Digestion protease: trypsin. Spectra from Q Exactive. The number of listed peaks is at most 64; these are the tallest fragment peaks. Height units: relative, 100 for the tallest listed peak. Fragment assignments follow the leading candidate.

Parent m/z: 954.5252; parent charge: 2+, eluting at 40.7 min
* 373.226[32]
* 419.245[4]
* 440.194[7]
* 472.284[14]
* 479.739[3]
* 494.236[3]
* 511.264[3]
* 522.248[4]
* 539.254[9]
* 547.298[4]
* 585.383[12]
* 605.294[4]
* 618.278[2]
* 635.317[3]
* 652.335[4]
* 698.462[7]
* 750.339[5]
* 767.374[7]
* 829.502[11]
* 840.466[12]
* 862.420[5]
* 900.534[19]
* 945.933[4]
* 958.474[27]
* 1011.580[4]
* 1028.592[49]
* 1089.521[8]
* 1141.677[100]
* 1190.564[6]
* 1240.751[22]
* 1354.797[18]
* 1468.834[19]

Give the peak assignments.
y3 373.226
y4 472.284
y5 585.383
y6 698.462
y7 829.502
y8 900.534
y9 1028.592
y10 1141.677
y11 1240.751
y12 1354.797
y13 1468.834
y15^2+ 840.466
b7 767.374
y9-NH3 1011.580
b7-NH3 750.339
PNNN internal 440.194

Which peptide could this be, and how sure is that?
IDPNNNVIQAMILVPTR
Assignment confidence: 0.99
Could also be: n/a

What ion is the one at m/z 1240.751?
The ion y11 gives the peak at m/z 1240.751; it corresponds to the last 11 residues (VIQAMILVPTR), charge 1+.

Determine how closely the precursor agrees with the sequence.
Using the theoretical m/z of 954.5222, one obtains an error of +3.1 ppm.

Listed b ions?
b7.